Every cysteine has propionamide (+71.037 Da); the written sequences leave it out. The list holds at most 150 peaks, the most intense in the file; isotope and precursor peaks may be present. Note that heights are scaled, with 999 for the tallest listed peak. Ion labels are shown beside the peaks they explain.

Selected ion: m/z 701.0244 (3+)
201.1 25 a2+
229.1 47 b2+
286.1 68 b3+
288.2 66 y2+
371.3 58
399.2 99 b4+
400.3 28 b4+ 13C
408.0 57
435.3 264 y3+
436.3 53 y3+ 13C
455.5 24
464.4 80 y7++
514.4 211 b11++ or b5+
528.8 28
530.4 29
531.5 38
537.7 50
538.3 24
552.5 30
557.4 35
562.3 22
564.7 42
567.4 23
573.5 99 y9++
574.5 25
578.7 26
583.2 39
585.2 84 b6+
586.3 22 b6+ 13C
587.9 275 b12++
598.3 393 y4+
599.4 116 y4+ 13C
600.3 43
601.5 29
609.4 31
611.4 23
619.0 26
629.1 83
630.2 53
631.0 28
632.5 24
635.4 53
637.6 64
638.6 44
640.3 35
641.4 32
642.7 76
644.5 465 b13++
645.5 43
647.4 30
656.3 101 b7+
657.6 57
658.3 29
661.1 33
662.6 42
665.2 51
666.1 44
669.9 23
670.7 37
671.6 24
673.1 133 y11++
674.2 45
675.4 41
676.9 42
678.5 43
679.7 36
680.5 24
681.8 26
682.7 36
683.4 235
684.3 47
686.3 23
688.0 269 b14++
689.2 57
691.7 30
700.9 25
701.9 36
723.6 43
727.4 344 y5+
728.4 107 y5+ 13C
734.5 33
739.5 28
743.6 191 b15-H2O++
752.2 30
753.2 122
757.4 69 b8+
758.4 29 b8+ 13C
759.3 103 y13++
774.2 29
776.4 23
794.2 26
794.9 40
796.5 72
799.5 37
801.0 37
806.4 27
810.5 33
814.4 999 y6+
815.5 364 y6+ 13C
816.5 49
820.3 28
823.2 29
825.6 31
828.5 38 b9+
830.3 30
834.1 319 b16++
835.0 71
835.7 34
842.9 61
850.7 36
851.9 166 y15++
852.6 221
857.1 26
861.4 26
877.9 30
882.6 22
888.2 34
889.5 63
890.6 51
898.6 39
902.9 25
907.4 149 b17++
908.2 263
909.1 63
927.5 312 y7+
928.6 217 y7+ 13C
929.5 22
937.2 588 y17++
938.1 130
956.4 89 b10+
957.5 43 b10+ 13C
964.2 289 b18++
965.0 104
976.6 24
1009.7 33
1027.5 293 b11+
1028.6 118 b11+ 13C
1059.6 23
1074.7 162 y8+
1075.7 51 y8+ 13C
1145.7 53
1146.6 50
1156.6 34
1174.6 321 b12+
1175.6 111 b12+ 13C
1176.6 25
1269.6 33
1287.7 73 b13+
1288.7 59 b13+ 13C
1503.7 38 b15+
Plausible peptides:
1. DLGIDAATAQAFISEYFLR	0.99
Modified residues: none
Error: -0.7 ppm
Share of listed intensity explained: 65%
Observed mass: 2100.051 Da

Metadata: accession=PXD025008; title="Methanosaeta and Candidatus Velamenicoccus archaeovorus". The sample: run type: fraction series; organism: Methanosaeta and Candidatus Velamenicoccus archaeovorus (enrichment culture); material: cells; medium: methanogenic medium with limonene as carbon source; fraction: gel slice 01. The peptides come from proteins digested with trypsin. Fragmentation: CID; instrument: LTQ Orbitrap Velos. Fragment tolerance: 0.5 m/z.